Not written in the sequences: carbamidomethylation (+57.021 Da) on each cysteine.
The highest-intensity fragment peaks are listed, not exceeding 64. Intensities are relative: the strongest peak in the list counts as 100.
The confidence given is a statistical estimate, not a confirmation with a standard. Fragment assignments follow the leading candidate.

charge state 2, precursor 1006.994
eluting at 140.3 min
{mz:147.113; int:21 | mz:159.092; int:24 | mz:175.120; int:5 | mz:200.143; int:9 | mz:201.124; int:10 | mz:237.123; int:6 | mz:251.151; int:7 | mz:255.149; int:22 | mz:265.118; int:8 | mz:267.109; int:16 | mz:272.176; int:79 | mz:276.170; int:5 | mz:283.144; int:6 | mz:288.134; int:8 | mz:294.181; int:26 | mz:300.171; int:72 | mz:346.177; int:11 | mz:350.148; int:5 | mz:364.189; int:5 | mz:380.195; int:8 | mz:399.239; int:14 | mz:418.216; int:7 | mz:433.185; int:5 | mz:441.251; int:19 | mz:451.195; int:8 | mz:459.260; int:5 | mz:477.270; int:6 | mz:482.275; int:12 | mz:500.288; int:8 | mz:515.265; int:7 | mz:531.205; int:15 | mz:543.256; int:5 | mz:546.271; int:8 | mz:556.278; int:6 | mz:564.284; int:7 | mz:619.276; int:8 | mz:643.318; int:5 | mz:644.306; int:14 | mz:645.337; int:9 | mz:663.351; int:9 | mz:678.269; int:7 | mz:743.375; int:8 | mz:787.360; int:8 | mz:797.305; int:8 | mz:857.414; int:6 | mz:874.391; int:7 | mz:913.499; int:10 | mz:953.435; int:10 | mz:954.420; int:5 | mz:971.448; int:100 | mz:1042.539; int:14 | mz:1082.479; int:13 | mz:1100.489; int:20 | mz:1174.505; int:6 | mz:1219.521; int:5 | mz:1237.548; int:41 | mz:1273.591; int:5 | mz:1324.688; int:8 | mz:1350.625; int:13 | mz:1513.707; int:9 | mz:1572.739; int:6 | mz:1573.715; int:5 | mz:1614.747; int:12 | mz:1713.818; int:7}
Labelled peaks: 147.113 y(1) | 159.092 imm(W) | 201.124 int(VT) | 237.123 int(TY-CO) | 251.151 int(IH) | 265.118 int(TY) | 267.109 int(HE) | 272.176 a(2) | 276.170 y(2)-H2O | 294.181 y(2) | 300.171 b(2) | 346.177 int(VTY-H2O) | 364.189 int(VTY) | 380.195 int(IHE) | 399.239 b(3) | 441.251 y(3) | 451.195 int(HEPS) | 477.270 int(LVTY) | 482.275 b(4)-H2O | 500.288 b(4) | 515.265 int(TYIH) | 531.205 int(PSGSSD) | 543.256 int(YIHE) | 556.278 y(4) | 619.276 y(11)²⁺ | 645.337 b(5)-H2O | 663.351 b(5) | 787.360 y(7) | 857.414 y(15)²⁺ | 874.391 y(8) | 913.499 b(7) | 953.435 y(9)-H2O | 954.420 y(9)-NH3 | 971.448 y(9) | 1042.539 b(8) | 1082.479 y(10)-H2O | 1100.489 y(10) | 1237.548 y(11) | 1350.625 y(12) | 1513.707 y(13) | 1572.739 b(14) | 1614.747 y(14) | 1713.818 y(15)
Rank 1: WLVTYIHEPSGSSDFFK, probability 99%
Intensity explained: 82% | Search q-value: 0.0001 | Order taken from the database: W1-L2, G11-S13

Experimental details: Species in the dataset: Caenorhabditis elegans and Homo sapiens. The peptides come from proteins digested with trypsin. The mass spectrometer used was Q Exactive HF, with HCD as the fragmentation method.